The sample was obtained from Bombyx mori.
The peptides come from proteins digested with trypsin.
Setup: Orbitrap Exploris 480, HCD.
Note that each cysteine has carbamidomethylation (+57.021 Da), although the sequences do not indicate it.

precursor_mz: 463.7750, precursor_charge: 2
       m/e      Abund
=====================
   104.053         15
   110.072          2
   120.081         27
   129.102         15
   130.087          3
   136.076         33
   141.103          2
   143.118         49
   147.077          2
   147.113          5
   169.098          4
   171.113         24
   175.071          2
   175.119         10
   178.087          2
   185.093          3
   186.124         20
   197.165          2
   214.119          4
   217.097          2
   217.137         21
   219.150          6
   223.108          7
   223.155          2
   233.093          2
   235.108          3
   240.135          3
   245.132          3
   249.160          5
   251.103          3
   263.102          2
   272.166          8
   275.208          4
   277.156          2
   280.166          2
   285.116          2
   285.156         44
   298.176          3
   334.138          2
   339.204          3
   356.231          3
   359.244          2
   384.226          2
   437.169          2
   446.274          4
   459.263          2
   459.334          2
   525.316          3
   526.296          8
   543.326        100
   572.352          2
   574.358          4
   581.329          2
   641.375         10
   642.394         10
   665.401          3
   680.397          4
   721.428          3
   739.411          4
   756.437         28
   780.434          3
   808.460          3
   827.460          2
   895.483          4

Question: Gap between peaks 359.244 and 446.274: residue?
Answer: The gap comes to 87.030. The residue that fits is serine (S), residue mass 87.032.

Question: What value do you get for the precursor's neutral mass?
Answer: 925.535 Da. Working: subtract the proton mass 1.00728 from the m/z, then multiply by 2.

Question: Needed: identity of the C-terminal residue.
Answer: Arginine, symbol R.

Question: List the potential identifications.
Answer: GINVPSLAR
Conf.: 0.99
Alternative assignments: none close

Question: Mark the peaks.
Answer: 543.326 is y_5, 143.118 is a_2, 285.156 is b_3, 756.437 is y_7, 171.113 is b_2, 186.124 is int(NV-CO), 175.119 is y_1, 642.394 is y_6, 526.296 is y_5-NH3, 272.166 is y_5^2, 739.411 is y_7-NH3, 446.274 is y_4, 214.119 is int(NV), 356.231 is a_4, 525.316 is y_5-H2O, 185.093 is int(PS), 298.176 is int(PSL), 384.226 is b_4, 359.244 is y_3, 280.166 is int(PSL-H2O)

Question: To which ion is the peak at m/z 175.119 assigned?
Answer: m/z 175.119, ion y_1, the last residue (R), charge 1+.